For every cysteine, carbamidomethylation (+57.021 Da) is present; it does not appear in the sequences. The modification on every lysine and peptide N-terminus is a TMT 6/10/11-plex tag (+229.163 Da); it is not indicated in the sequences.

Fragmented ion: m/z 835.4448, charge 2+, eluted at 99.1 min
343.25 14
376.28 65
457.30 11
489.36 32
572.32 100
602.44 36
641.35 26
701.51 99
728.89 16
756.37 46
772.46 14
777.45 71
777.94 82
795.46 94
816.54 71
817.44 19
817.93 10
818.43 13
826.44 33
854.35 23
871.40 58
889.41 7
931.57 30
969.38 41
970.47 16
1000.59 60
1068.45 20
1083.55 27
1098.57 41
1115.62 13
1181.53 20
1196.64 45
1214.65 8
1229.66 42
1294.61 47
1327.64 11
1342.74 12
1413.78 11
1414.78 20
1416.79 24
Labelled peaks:
y1 +K: 376.28
y2 +I: 489.36
y3 +L: 602.44
y4 +V: 701.51
y5 +D: 816.54
y6 +D: 931.57
y7 +S(ph): 1098.57
y9 +ND: 1327.64
b1 +I: 343.25
b2 +N: 457.30
b3 +D: 572.32
b5 +S(ph)D: 854.35
b6 +D: 969.38
b7 +V: 1068.45
b8 +L: 1181.53
b9 +I: 1294.61
y7-H3PO4: 1000.59
y8-H3PO4: 1115.62
y9-H3PO4: 1229.66
b4-H3PO4: 641.35
b5-H3PO4: 756.37
b6-H3PO4: 871.40
b7-H3PO4: 970.47
b8-H3PO4: 1083.55
b9-H3PO4: 1196.64
precursor-H2O++: 826.44
Matches:
1) INDS(ph)DDVLIK (99%)
PTMs: phosphorylation on S4
Matched intensity: 72%
Bond coverage: 9 of 9
Protein: AP2 domain transcription factor AP2-O, putative (PF3D7_1143100, Q8IHT5)
Protein positions: 130-139
Species: Plasmodium falciparum
Residues whose order the peaks leave open: none

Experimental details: The sample derives from Plasmodium falciparum 3D7. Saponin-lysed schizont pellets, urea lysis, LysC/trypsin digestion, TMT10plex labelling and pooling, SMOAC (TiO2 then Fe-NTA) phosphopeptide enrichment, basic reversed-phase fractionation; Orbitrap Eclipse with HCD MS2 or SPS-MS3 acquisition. The sample: strain: 3D7 DiCre PP7-HA:loxP; material: schizonts (saponin-lysed parasite pellet); medium: RPMI 1640 with Albumax II in human erythrocytes; extract: SMOAC phosphopeptide enrichment, basic reversed-phase fractionation; tmt channels: vehicle (DMSO) vs rapamycin-induced PP7 disruption, 5 each; fraction: fraction 4. Peptides were generated by digestion with trypsin. Precursors were fragmented using CID; instrument: Orbitrap Eclipse.